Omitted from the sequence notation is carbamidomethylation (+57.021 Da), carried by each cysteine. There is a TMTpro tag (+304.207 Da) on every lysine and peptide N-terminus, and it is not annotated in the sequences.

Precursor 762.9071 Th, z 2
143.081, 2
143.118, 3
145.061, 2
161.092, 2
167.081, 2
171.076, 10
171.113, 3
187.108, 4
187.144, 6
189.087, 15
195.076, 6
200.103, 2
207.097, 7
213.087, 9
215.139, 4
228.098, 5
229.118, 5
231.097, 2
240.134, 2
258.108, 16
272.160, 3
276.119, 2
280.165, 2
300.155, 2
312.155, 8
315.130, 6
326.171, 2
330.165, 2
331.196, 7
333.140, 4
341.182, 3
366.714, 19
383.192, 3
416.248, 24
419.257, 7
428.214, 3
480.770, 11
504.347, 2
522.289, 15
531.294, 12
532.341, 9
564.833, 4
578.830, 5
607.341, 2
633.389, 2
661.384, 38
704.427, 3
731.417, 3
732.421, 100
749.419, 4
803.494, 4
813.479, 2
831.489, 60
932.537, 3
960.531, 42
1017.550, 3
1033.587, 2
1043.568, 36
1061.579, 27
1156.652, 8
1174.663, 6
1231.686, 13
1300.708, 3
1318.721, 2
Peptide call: NLEAVETLGSTS (very strong, 99%)
Mods: only the fixed ones | Calculated monoisotopic mass: 1523.8004 Da | Error: -0.5 ppm | Matched intensity: 72% | Cleavages seen: 10 of 11 | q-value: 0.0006 | Precursor neutral mass: 1523.800 Da | Termini: one end was not made by the enzyme | Order not fixed by the main ion series: T11-S12
Annotation:
143.118	int. AV-CO
145.061	int. GS
171.113	int. AV
187.144	int. TL-CO
189.087	y2-H2O
207.097	y2
213.087	int. ET-H2O
215.139	int. TL
229.118	int. VE
231.097	int. ET
272.160	int. TLG
276.119	y3-H2O
300.155	int. EAV
312.155	int. VET-H2O
330.165	int. VET
333.140	y4-H2O
419.257	b1
504.347	a2
532.341	b2
633.389	a3
661.384	b3
704.427	a4
732.421	b4
803.494	a5
813.479	b5-H2O
831.489	b5
932.537	a6
960.531	b6
1033.587	a7
1043.568	b7-H2O
1061.579	b7
1156.652	b8-H2O
1174.663	b8
1231.686	b9
1300.708	b10-H2O
1318.721	b10

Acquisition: Material from Mus musculus was analysed. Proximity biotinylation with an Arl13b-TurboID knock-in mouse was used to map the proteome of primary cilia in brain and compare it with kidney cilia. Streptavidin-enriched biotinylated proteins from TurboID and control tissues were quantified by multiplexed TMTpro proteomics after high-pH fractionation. Experimental condition: extract: streptavidin-enriched biotinylated proteins; fraction: fraction 2. Cleaved with trypsin. Fragmentation was carried out by HCD.